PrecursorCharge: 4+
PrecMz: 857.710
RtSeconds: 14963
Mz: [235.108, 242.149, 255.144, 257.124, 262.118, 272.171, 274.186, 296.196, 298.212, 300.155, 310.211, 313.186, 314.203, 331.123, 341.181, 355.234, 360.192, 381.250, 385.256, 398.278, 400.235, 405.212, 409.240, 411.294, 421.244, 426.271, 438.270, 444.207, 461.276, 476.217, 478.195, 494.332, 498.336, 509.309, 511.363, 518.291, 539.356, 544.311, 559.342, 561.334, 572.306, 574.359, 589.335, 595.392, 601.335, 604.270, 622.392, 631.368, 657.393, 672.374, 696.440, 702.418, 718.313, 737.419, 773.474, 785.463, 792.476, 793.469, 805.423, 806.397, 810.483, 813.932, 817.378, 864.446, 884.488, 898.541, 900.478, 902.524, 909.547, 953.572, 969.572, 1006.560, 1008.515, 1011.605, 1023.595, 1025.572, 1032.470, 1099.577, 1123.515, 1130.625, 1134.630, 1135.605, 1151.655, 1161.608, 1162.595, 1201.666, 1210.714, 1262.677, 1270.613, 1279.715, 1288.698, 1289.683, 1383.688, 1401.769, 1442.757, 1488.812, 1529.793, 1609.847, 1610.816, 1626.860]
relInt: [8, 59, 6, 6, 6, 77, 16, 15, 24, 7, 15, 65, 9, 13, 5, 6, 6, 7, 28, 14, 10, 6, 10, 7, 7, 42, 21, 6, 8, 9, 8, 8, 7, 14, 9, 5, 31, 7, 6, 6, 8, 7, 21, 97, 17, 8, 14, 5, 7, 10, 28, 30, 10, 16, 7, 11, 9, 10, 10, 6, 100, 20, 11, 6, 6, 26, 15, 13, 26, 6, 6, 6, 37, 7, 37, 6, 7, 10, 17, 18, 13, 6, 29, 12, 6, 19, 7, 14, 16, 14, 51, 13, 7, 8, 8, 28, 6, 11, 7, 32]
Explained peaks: 272.171 is y2 +PR, 385.256 is y3 +L, 498.336 is y4 +I, 595.392 is y5 +P, 696.440 is y6 +T, 810.483 is y7 +N, 909.547 is y8 +V, 1023.595 is y9 +N, 1151.655 is y10 +Q, 1279.715 is y11 +Q, 1529.793 is y13 +SY, 1626.860 is y14 +P, 813.932 is y14++, 242.149 is b2 +LQ, 313.186 is b3 +A, 426.271 is b4 +L, 539.356 is b5 +I, 702.418 is b6 +Y, 898.541 is b8 +PV, 1210.714 is b11 +LQA, 255.144 is y2-NH3, 792.476 is y7-H2O, 1006.560 is y9-NH3, 1134.630 is y10-NH3, 1262.677 is y11-NH3, 1609.847 is y14-NH3, 805.423 is y14-NH3++, 409.240 is b4-NH3, 398.278 is a4, 511.363 is a5, 257.124 is internal-QQ, 298.212 is internal-ALI, 300.155 is internal-ALD, 310.211 is internal-PVL, 360.192 is internal-YPV, 438.270 is internal-PVLQ, 461.276 is internal-ALIY, 476.217 is internal-PSYQ, 509.309 is internal-PVLQA, 604.270 is internal-PSYQQ, 622.392 is internal-PVLQAL, 718.313 is internal-PSYQQN
Best candidate: LQALIYPVLQALDFN[Deamidated]TPSYQQNVNTPILPR - likely, 65%; else LQALIYPVLQALDFNTPSYQQNVNTPILPR isolated at M+1 - long shot, 20%; else LQALIYPVLQ[Deamidated]ALDFNTPSYQQNVNTPILPR - long shot, 10%
Protein: Neutral cholesterol ester hydrolase 1 (NCEH1, Q6PIU2)
Location: 216-245
Taxon: Homo sapiens
Neutral mass: 3426.811 Da

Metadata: The biological material was derived from Homo sapiens. Recorded for this sample: strain: OVISE; material: cultured cells; genotype: ARID1A mutant with tet-inducible wild-type ARID1A; treatment: vehicle (DMSO); time: 96 h; medium: RPMI 1640 with 10% fetal calf serum. Proteins were subjected to digestion with trypsin. Fragmentation by HCD.